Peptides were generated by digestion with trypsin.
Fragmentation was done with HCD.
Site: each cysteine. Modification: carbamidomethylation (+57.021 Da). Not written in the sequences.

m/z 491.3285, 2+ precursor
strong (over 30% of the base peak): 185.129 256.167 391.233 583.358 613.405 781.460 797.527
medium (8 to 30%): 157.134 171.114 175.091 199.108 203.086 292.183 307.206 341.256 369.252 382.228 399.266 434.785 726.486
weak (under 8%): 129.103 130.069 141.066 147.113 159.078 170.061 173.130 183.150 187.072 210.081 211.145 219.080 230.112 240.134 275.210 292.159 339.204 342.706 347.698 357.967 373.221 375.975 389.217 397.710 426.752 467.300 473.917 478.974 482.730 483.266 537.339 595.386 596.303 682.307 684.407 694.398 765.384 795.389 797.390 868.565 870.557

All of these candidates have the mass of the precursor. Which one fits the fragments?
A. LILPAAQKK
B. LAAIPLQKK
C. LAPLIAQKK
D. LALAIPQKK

Option B.

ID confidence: 0.99
Peaks accounted for:
mz,ion
129.103,y1-H2O
147.113,y1
157.134,a2
183.150,int(IP-CO)
185.129,b2
211.145,int(IP)
256.167,b3
275.210,y2
307.206,y5^2+
339.204,int(PLQ)
341.256,a4
369.252,b4
399.266,y7^2+
434.785,y8^2+
467.300,int(PLQK)
613.405,y5
726.486,y6
797.527,y7
868.565,y8